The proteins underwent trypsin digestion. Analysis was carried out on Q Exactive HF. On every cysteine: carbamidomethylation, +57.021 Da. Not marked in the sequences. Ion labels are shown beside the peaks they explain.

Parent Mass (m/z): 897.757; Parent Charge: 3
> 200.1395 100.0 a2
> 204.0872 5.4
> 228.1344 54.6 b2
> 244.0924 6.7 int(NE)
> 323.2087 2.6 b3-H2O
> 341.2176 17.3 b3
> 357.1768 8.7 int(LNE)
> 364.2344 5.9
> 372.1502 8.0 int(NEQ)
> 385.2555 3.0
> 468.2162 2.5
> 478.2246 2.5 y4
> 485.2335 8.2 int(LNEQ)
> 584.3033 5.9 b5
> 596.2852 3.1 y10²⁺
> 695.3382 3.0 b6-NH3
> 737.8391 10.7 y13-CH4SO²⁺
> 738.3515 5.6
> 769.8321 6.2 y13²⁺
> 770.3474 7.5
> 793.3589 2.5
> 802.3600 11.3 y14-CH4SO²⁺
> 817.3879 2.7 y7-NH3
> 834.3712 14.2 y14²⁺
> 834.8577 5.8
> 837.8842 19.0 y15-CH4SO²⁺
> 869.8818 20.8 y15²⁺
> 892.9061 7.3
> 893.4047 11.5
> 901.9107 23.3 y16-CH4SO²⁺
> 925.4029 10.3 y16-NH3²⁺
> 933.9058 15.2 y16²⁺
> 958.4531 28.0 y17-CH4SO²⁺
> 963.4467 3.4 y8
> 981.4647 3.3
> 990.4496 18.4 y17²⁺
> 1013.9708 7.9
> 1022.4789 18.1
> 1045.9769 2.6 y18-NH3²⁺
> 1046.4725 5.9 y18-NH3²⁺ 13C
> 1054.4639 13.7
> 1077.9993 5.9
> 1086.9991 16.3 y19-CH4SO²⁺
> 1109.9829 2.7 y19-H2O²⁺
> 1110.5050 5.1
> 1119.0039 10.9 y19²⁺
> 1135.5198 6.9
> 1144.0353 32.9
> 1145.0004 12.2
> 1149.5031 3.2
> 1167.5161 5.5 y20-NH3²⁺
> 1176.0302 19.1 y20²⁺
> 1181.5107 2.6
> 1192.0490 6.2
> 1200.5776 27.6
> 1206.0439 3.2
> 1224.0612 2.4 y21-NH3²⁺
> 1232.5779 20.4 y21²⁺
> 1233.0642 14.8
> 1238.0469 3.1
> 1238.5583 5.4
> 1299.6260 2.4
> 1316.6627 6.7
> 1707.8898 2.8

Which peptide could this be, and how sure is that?
  NILNEQLQAEAEM[+15.9949]VEEARETSDR, 99%

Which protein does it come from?
Myosin motor domain-containing protein (DPMN_026642, A0A9D4RDQ0), residues 783 to 805.